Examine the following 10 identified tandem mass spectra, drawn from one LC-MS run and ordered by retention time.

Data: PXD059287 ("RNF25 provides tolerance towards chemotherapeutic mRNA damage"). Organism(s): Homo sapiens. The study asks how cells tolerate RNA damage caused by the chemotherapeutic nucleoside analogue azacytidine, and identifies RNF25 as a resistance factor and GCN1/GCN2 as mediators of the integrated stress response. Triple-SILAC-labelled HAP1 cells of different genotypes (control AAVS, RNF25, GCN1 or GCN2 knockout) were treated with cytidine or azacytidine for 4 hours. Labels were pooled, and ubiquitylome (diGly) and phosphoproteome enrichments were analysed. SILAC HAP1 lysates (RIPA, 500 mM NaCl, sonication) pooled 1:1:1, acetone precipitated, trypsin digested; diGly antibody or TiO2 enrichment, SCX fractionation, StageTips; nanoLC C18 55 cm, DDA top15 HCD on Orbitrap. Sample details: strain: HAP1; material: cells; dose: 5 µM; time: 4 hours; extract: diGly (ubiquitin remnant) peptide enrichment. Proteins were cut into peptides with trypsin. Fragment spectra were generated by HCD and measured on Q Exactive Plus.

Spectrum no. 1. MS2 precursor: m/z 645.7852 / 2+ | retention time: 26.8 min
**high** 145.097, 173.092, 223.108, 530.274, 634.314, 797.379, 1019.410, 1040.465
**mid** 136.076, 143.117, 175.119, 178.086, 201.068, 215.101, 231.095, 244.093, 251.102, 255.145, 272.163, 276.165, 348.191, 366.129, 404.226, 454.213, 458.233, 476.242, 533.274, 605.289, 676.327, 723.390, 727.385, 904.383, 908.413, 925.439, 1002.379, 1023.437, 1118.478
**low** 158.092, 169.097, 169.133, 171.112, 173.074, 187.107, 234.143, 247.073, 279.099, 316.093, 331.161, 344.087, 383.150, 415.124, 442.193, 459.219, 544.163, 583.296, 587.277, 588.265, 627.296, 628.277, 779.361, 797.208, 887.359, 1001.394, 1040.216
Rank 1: TAVDC[+125.0477]AEQNSK (fairly confident, 90%)
Protein: Ankyrin repeat domain-containing protein 27 (ANKRD27, Q96NW4)
Observed mass: 1289.556 Da
Ions assigned:
a2	145.10
b2	173.09
y2	234.14
b3	272.16
y3-NH3	331.16
y3	348.19
y4-H2O	458.23
y4-NH3	459.22
y4	476.24
y5-H2O	587.28
y5-NH3	588.27
y5	605.29
y6	676.33
y7-NH3	887.36
y7	904.38
y8-H2O	1001.39
y8-NH3	1002.38
y8	1019.41
y9	1118.48

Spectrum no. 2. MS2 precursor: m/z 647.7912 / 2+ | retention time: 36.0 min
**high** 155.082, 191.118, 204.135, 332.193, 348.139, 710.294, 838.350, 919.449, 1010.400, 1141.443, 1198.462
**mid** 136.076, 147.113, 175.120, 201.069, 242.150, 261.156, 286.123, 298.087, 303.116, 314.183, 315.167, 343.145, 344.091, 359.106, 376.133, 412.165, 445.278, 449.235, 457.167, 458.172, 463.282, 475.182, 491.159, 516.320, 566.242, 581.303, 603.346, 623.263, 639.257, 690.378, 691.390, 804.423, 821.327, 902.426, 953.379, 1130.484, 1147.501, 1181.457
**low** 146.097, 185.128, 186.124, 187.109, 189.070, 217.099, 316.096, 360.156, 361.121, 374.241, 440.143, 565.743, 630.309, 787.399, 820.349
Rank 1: FC[+125.0477]DNSSAIQGK (fairly confident, 90%)
Protein: Phosphoribosylformylglycinamidine synthase (PFAS, O15067)
Observed mass: 1293.568 Da
Ions assigned:
y1	147.11
y2-H2O	186.12
y2-NH3	187.11
y2	204.14
y3-H2O	314.18
y3-NH3	315.17
y3	332.19
a2	348.14
b2	376.13
y4	445.28
b3	491.16
y5	516.32
y10-NH3(2+)	565.74
y10-NH3(2+) iso1	566.24
y6	603.35
y7	690.38
y8-NH3	787.40
y8	804.42
y9-NH3	902.43
y9	919.45
y10-NH3	1130.48
y10	1147.50

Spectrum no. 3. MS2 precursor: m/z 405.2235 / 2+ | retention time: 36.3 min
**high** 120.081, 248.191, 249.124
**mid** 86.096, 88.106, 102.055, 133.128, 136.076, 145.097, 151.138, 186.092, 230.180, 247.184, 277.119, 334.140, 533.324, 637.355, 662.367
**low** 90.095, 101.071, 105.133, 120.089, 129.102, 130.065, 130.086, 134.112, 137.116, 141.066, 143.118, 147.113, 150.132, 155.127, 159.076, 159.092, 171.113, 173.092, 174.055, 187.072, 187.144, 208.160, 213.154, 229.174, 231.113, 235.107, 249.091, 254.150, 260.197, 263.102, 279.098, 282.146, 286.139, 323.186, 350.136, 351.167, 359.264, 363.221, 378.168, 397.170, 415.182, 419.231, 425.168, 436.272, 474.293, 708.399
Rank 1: TAYDVLK (fairly confident, 90%)
Explained intensity: 13%
Protein: C-myc promoter-binding protein (DENND4A, Q7Z401)
Observed mass: 808.432 Da
Ions assigned:
L/I immonium	86.10
y1-H2O	129.10
y1-NH3	130.09
Y immonium	136.08
a2	145.10
y1	147.11
b2	173.09
y2	260.20
y3	359.26
y4	474.29
y5	637.36
y6	708.40

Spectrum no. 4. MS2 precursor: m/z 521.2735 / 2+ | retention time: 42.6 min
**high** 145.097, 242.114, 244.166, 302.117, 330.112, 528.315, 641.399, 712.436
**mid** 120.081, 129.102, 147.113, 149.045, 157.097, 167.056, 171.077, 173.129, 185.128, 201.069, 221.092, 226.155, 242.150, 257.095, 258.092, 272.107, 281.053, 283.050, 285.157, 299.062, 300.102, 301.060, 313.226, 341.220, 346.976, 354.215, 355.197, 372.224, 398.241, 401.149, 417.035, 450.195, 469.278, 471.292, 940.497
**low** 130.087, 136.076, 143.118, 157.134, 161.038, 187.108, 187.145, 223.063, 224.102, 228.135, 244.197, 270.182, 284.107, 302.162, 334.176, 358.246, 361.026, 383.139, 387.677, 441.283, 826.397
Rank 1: TC[+125.0477]ALGVQPK (fairly confident, 90%)
Observed mass: 1040.532 Da
Ions assigned:
y1-H2O	129.10
y1-NH3	130.09
y1	147.11
internal GV	157.10
internal AL-CO	157.13
internal AL	185.13
y2-H2O	226.16
internal VQ	228.14
internal ALG	242.15
y2	244.17
internal LGV	270.18
internal C[+125.0477]A-CO	272.11
internal GVQ	285.16
internal C[+125.0477]A	300.10
a2	302.12
b2	330.11
internal ALGV	341.22
y3-H2O	354.22
y3-NH3	355.20
y3	372.22
b3-H2O	383.14
internal LGVQ	398.24
b3	401.15
y4	471.29
y5	528.32
y6	641.40
y7	712.44
y8	940.50

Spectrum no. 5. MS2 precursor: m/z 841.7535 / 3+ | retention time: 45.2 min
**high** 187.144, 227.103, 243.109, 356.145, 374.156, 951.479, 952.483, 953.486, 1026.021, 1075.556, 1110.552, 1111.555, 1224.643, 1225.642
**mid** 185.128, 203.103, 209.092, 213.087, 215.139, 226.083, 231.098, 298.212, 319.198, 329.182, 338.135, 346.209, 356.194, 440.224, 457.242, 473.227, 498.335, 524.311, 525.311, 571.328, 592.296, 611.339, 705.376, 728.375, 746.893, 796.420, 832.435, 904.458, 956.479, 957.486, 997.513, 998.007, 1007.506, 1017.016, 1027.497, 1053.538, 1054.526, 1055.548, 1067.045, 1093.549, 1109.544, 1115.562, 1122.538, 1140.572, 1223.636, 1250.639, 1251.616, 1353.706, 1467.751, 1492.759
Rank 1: [Acetyl]-TTEVGSVSEVK[GG]KDSSQLGTDATK (fairly confident, 90%); alternatively [Acetyl]-TTEVGSVSEVKK[GG]DSSQLGTDATK (doubtful, 5%)
Same sequence; the site is what is uncertain.
Explained intensity: 34%
Protein: Band 4.1-like protein 2 (EPB41L2, O43491)
Observed mass: 2522.239 Da
Ions assigned for the first candidate:
b2-H2O	227.10
y3	319.20
internal SQL	329.18
b3-H2O	356.15
b3	374.16
b4	473.23
y6	592.30
y7	705.38
y13(2+)	746.89
y14(2+)	796.42
y16(2+)	904.46
b17-H2O(2+)	957.49
y18(2+)	997.51
y18(2+) iso1	998.01
y10	1007.51
y19-H2O(2+)	1017.02
y19(2+)	1026.02
y20-NH3(2+)	1067.05
y20(2+)	1075.56
y11	1122.54
y12	1250.64
y13	1492.76

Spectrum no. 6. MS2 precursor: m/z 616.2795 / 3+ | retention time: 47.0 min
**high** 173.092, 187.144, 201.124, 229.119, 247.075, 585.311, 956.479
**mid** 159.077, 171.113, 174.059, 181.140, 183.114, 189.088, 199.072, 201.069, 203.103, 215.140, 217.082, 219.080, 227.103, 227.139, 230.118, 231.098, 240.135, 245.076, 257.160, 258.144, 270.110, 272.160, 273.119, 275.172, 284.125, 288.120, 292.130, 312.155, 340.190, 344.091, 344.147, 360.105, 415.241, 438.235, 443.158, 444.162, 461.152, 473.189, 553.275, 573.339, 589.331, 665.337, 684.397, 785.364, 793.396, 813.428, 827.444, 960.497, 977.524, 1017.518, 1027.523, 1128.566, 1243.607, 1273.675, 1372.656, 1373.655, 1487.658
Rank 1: MDLDEDTAEK[GG]FYQK (confident, 99%)
Explained intensity: 36%
Protein: 3-keto-steroid reductase/17-beta-hydroxysteroid dehydrogenase 7 (HSD17B7, P56937)
Observed mass: 1845.817 Da
Ions assigned:
a2	219.08
b2	247.08
y2-H2O	257.16
y2-NH3	258.14
internal DTA-H2O	270.11
y2	275.17
internal DTA	288.12
internal DLD	344.15
internal DED	360.11
y3	438.24
internal DEDT	461.15
internal DLDE	473.19
internal K[GG]FY	553.28
y4	585.31
y5	827.44
y6	956.48
y7	1027.52
y8	1128.57
y9	1243.61
y10	1372.66
y10 iso1	1373.66
y11	1487.66

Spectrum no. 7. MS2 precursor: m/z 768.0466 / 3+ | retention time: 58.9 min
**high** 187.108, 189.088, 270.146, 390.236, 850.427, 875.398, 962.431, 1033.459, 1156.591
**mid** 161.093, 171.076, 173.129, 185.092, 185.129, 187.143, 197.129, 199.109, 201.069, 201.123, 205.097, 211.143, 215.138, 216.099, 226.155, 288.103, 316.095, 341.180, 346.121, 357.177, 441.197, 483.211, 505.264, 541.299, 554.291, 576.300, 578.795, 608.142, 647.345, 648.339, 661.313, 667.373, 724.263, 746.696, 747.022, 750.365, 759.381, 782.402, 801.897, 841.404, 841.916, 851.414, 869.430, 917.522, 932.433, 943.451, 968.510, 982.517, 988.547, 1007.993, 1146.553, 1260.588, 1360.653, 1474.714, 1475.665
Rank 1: STVSLDPKDVNLASC[+125.0477]AADGSVK (fairly confident, 90%)
Protein: U4/U6 small nuclear ribonucleoprotein Prp4 (PRPF4, O43172)
Observed mass: 2301.118 Da
Ions assigned:
a2	161.09
b2-H2O	171.08
internal TV-CO	173.13
internal LA	185.13
y4-NH3(2+)	187.11
b2	189.09
internal TV	201.12
internal PK	226.16
b3-H2O	270.15
internal SC[+125.0477]-CO	288.10
internal SC[+125.0477]	316.10
internal DPK	341.18
b4-H2O	357.18
y4	390.24
y5	505.26
internal PKDVN	554.29
y6	576.30
b11(2+)	578.80
y7	647.35
y15(2+)	801.90
y16-H2O(2+)	841.40
y16-NH3(2+)	841.92
y16(2+)	850.43
y8	875.40
y9	962.43
y19(2+)	1007.99
y10	1033.46
y11	1146.55
b11	1156.59
y12	1260.59

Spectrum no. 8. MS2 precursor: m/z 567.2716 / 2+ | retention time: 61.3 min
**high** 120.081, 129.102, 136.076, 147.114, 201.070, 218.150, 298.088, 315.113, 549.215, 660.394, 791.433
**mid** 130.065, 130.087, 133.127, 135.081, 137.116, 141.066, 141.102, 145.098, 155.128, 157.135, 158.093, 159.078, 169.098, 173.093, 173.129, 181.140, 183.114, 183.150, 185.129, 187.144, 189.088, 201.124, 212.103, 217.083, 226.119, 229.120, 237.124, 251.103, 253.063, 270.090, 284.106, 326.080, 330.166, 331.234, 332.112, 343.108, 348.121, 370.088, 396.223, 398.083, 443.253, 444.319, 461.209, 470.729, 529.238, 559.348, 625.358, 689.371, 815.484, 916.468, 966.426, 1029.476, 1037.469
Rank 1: NC[+125.0477]MTDLLAK (fairly confident, 90%)
Protein: Receptor expression-enhancing protein 5 (REEP5, Q00765)
Observed mass: 1132.529 Da
Ions assigned:
y1-H2O	129.10
y1-NH3	130.09
y1	147.11
y2-NH3	201.12
y2	218.15
a2	315.11
b2-NH3	326.08
internal TDL	330.17
y3	331.23
b2	343.11
internal MTD	348.12
y7(2+)	396.22
internal TDLL	443.25
y4	444.32
internal MTDL	461.21
y5	559.35
y6	660.39
y7	791.43

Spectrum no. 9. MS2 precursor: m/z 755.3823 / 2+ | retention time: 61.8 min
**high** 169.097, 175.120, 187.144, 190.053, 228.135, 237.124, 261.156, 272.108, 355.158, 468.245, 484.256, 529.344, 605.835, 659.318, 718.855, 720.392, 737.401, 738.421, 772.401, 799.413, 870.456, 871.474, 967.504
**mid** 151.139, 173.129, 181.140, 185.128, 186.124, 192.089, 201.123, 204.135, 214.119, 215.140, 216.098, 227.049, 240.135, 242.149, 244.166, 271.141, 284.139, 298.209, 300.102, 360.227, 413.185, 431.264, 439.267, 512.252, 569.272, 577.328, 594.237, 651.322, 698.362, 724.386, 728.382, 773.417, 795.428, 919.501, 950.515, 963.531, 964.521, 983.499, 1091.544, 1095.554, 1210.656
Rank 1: C[+125.0477]APK[+114.0429]VLC[+125.0477]AVGGK (fairly confident, 90%)
Protein: Kelch-like protein 28 (KLHL28, Q9NXS3)
Observed mass: 1508.750 Da
Ions assigned:
y2-H2O	186.12
y2	204.14
internal VGG	214.12
internal AVG	228.14
y3	261.16
a2	272.11
b2	300.10
y4	360.23
internal LC[+125.0477]A	413.19
y5	431.26
internal PK[+114.0429]V	439.27
internal VLC[+125.0477]A	512.25
y10(2+)	605.84
y6	659.32
y7	772.40
y8	871.47
y10	1210.66

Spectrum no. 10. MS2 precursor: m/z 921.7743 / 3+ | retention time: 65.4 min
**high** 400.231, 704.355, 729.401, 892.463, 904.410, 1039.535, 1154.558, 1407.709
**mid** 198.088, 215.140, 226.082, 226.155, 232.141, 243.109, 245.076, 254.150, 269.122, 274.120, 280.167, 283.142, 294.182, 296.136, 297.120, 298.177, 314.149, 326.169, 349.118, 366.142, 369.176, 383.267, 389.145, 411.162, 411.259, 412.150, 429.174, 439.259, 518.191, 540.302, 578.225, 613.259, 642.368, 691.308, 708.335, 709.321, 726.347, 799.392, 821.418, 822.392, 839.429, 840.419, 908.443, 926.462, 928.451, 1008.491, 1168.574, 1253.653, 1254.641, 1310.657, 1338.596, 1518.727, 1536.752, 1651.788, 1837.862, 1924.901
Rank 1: QNADPSLISWDEPGVDFYSK[GG]PAGR (confident, 99%)
Explained intensity: 81%
Protein: Phosphatidylinositol 4-phosphate 3-kinase C2 domain-containing subunit beta (PIK3C2B, O00750)
Observed mass: 2762.301 Da
Ions assigned:
b2-NH3	226.08
y2	232.14
b2	243.11
internal DE	245.08
internal PGV	254.15
internal SW	274.12
internal PSL-H2O	280.17
b3-H2O	296.14
b3-NH3	297.12
internal PSL	298.18
b3	314.15
internal PGVD	369.18
internal SWD	389.15
y4	400.23
b4-H2O	411.16
internal PSLI	411.26
b4-NH3	412.15
b4	429.17
internal SWDE	518.19
b6	613.26
y5	642.37
y12(2+)	704.36
b7-H2O	708.34
b7-NH3	709.32
b7	726.35
y6	729.40
b8-H2O	821.42
b8-NH3	822.39
b8	839.43
y7	892.46
b9-H2O	908.44
b9	926.46
y8	1039.54
y9	1154.56
y11	1310.66
b12-H2O	1338.60
y12	1407.71
y13-H2O	1518.73
y13	1536.75
y14	1651.79
y15	1837.86
y16	1924.90